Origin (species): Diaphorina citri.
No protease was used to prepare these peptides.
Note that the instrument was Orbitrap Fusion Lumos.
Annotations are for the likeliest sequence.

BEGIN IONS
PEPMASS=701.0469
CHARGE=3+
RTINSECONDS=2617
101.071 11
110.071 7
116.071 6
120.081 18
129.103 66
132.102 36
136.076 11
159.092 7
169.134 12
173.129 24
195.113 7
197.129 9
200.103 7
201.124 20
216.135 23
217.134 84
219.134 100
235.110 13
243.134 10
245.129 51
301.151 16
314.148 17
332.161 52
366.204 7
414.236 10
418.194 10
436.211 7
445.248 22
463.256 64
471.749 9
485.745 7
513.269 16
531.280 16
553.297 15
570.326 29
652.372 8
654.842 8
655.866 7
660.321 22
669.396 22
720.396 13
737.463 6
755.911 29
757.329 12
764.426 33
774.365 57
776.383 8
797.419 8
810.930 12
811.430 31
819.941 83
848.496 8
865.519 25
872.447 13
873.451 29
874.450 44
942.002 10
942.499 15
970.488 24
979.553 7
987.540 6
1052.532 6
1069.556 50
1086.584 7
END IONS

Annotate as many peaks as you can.
imm. Q (101.071) | imm. F (120.081) | y1 (132.102) | int PV-28 (169.134) | int PV (197.129) | int AQ (200.103) | y2-18 (201.124) | b2 (216.135) | int PF-28 (217.134) | y2 (219.134) | int FS (235.110) | int IE (243.134) | int PF (245.129) | int PFS-18 (314.148) | int PFS (332.161) | y3 (366.204) | b4 (418.194) | b8^2 (436.211) | y4-18 (445.248) | y4 (463.256) | b9^2 (485.745) | b5-18 (513.269) | b5 (531.280) | b12^2 (655.866) | b6 (660.321) | b13^2 (720.396) | b14^2 (755.911) | b7 (774.365) | b15-18^2 (810.930) | b15-17^2 (811.430) | b15^2 (819.941) | b17^2 (942.002) | b17^2+i (942.499) | b9 (970.488) | b10-17 (1052.532) | b10 (1069.556)

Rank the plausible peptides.
SKSDIENPVVKIEAQPFSL (prob. 0.99)

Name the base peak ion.
m/z 219.134 corresponds to y2, i.e. the last 2 residues (SL), charge 1+.

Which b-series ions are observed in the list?
b2, b4, b5, b6, b7, b8, b9, b10, b12, b13, b14, b15 and b17.

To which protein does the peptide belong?
Pyridoxal kinase (LOC103511564, A0A3Q0J2X6), residues 338 to 356.

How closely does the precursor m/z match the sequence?
Using the theoretical m/z of 701.0440, one obtains an error of +4.1 ppm.